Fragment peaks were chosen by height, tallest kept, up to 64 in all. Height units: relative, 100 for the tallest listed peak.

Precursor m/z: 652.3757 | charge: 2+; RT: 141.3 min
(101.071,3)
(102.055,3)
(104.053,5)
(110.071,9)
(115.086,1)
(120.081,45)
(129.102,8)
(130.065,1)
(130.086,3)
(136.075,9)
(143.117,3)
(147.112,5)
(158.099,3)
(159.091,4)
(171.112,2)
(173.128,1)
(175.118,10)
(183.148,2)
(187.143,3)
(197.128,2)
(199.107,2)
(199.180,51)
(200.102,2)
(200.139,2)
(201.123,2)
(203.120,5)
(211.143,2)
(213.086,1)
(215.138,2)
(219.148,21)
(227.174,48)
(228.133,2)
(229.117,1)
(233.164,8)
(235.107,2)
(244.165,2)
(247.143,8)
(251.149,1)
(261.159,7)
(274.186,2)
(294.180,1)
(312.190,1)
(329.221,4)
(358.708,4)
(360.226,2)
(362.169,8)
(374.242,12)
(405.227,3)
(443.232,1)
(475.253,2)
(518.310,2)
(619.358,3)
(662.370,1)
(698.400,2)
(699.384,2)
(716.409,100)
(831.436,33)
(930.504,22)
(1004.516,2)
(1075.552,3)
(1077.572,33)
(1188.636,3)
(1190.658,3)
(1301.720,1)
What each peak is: 175.118 y1 +R | 274.186 y2 +V | 405.227 y3 +M | 518.310 y4 +L | 619.358 y5 +T | 716.409 y6 +P | 358.708 y6^2 | 831.436 y7 +D | 930.504 y8 +V | 1077.572 y9 +F | 1190.658 y10 +L | 227.174 b2 +IL | 374.242 b3 +F | 698.400 y6-H2O | 699.384 y6-NH3 | 199.180 a2 | 171.112 int PT-CO | 187.143 int TL-CO | 197.128 int TL-H2O | 199.107 int PT | 213.086 int DP | 215.138 int TL | 219.148 int FV-CO | 233.164 int LF-CO | 247.143 int FV | 261.159 int LF | 294.180 int PTL-H2O | 312.190 int PTL | 360.226 int LFV | 362.169 int FVD | 443.232 int PTLM | 475.253 int LFVD | 104.053 imm M | 120.081 imm F
Proposed sequence: ILFVDPTLMVR 0.99
Molecular formula: C61H102N14O15S; Calculated monoisotopic mass: 1302.7370 Da; Mass error: -0.1 ppm; Share of listed intensity explained: 83%; Bonds covered: 10 of 10; Source protein: Anterior gradient 1 (agr1, A0A671VTW1); Species: Sparus aurata; Neutral mass: 1302.737 Da; Residues whose order the peaks leave open: none
Likely also present: MVGGIAQIIAAQEEMLRK (3+), giving 147.112 y1 | 1004.516 y8 | 1075.552 y9 | 1188.636 y10 | 1301.720 y11

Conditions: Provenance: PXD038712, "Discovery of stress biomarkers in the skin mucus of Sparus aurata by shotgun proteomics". Origin (species): Sparus aurata. Sample conditions: material: skin mucus; treatment: hypoxia. Peptides were produced with trypsin as the protease. Instrument for these spectra: Q Exactive.